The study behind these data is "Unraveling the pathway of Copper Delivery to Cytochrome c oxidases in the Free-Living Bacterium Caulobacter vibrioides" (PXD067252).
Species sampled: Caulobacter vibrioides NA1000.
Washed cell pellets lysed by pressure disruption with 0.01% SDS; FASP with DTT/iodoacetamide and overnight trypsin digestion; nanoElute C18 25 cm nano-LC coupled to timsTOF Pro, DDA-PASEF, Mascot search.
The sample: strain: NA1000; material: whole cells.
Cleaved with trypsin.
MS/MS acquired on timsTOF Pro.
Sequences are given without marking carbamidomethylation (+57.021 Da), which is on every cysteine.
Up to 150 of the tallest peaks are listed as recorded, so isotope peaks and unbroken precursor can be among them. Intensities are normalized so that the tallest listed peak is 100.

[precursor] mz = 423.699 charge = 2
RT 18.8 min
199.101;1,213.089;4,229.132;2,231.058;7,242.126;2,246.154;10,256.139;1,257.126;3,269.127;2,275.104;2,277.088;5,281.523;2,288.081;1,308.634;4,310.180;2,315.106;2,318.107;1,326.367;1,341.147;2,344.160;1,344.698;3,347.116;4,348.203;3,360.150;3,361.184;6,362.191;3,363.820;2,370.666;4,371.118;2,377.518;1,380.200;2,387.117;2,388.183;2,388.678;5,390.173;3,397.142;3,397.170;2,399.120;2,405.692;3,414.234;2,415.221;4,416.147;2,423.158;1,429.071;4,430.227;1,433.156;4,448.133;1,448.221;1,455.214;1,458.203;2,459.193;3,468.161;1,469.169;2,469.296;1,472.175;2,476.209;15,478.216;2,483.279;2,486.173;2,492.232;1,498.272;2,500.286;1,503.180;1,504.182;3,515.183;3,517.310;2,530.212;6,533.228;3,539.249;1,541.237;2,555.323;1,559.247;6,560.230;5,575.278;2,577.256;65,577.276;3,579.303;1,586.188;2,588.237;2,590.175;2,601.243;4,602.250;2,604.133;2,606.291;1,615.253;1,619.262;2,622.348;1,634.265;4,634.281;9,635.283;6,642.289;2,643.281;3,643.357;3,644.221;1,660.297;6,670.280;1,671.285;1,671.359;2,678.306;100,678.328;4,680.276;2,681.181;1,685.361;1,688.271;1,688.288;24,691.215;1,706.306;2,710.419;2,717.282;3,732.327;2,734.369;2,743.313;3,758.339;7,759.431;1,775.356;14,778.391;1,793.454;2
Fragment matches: y2-NH3 229.132, internal DD 231.058, y2 246.154, y3-NH3 344.160, y3 361.184, y3 M+1 362.191, y7 2+ 388.183, internal TTDD 433.156, y4-H2O 458.203, y4 476.209, y5-H2O 559.247, y5-NH3 560.230, y5 577.256, b6 601.243, b6 M+1 602.250, y6-H2O 660.297, y6 678.306, y7-NH3 758.339, y7 775.356
Top candidate: APTTDDAR (prob. 99%)
Mods: none | Formula: C33H55N11O15 | Monoisotopic mass: 845.3879 Da | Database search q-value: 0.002 | Protein: Tryptophan synthase alpha chain (trpA, B8H661) | Specificity: one end was not made by the enzyme | Residues the ladder does not order: A7-R8